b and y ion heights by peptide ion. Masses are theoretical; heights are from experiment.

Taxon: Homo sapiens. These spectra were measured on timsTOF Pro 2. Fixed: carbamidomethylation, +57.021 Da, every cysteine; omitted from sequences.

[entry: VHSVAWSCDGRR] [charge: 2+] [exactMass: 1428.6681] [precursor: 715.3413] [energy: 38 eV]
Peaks
324.167 (int. 100) = b3,
388.242 (int. 63) = y3,
494.272 (int. 83) = b5,
680.352 (int. 38) = b6,
767.383 (int. 73) = b7,
1007.448 (int. 75) = y8,
1042.441 (int. 67) = b9,
1106.516 (int. 73) = y9,
1193.548 (int. 82) = y10
//

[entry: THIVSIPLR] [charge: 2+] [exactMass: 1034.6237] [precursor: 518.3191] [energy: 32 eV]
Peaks
239.114 (int. 50) = b2,
352.198 (int. 99) = b3,
385.256 (int. 81) = y3,
451.266 (int. 49) = b4,
498.340 (int. 21) = y4,
538.298 (int. 80) = b5,
585.372 (int. 30) = y5,
684.440 (int. 98) = y6,
748.435 (int. 30) = b7,
797.524 (int. 100) = y7,
934.583 (int. 32) = y8
//

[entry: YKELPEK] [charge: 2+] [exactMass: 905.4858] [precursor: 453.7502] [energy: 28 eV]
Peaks
292.166 (int. 47) = b2,
373.208 (int. 99) = y3,
421.208 (int. 54) = b3,
486.292 (int. 32) = y4,
534.292 (int. 100) = b4,
615.335 (int. 47) = y5,
743.430 (int. 77) = y6,
760.388 (int. 38) = b6
//

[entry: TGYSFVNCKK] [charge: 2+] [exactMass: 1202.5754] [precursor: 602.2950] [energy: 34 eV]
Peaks
322.140 (int. 73) = b3,
409.172 (int. 22) = b4,
435.238 (int. 56) = y3,
549.281 (int. 49) = y4,
556.240 (int. 90) = b5,
648.350 (int. 37) = y5,
795.418 (int. 82) = y6,
882.450 (int. 100) = y7,
1045.514 (int. 39) = y8,
1057.477 (int. 70) = b9,
1102.535 (int. 27) = y9
//

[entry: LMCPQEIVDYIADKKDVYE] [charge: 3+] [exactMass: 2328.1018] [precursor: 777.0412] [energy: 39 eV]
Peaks
245.132 (int. 6) = b2,
311.124 (int. 32) = y2,
405.162 (int. 36) = b3,
540.782 (int. 49) = y9 2+,
622.314 (int. 62) = y10 2+,
653.314 (int. 64) = y5,
729.362 (int. 52) = y12 2+,
759.316 (int. 32) = b6,
781.409 (int. 63) = y6,
785.904 (int. 60) = y13 2+,
838.905 (int. 50) = b14 2+,
850.425 (int. 27) = y14 2+,
872.400 (int. 23) = b7,
896.436 (int. 50) = y7,
960.466 (int. 45) = b16 2+,
962.981 (int. 100) = y16 2+,
967.473 (int. 51) = y8,
971.469 (int. 55) = b8,
1042.996 (int. 81) = y17 2+,
1080.557 (int. 29) = y9,
1086.496 (int. 34) = b9,
1108.516 (int. 34) = y18 2+,
1249.559 (int. 12) = b10,
1358.647 (int. 21) = y11,
1457.716 (int. 40) = y12,
1699.843 (int. 16) = y14
//

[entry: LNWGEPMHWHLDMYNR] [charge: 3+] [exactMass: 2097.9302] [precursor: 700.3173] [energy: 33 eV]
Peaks
414.214 (int. 66) = b3,
471.235 (int. 32) = b4,
583.266 (int. 100) = y4,
600.278 (int. 54) = b5,
636.291 (int. 75) = y9 2+,
698.293 (int. 37) = y5,
701.330 (int. 69) = b11 2+,
750.337 (int. 63) = y11 2+,
811.377 (int. 42) = y6,
814.858 (int. 39) = y12 2+,
824.363 (int. 6) = b13 2+,
843.369 (int. 61) = y13 2+,
936.409 (int. 46) = y14 2+,
948.436 (int. 53) = y7,
993.430 (int. 29) = y15 2+,
1134.515 (int. 45) = y8,
1271.574 (int. 42) = y9
//

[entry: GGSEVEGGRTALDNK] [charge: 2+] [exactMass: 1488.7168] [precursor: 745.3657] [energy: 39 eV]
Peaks
874.474 (int. 96) = y8,
931.496 (int. 40) = y9,
1060.538 (int. 100) = y10,
1114.549 (int. 46) = b12,
1229.576 (int. 63) = b13
//

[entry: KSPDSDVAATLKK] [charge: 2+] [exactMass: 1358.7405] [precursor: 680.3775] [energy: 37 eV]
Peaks
275.208 (int. 88) = y2,
388.292 (int. 76) = y3,
489.340 (int. 53) = y4,
631.414 (int. 84) = y6,
729.341 (int. 35) = b7,
730.482 (int. 76) = y7,
845.509 (int. 34) = y8,
871.416 (int. 39) = b9,
932.541 (int. 100) = y9,
972.463 (int. 47) = b10,
1047.568 (int. 48) = y10,
1085.547 (int. 77) = b11,
1144.621 (int. 82) = y11,
1213.642 (int. 10) = b12,
1231.653 (int. 43) = y12
//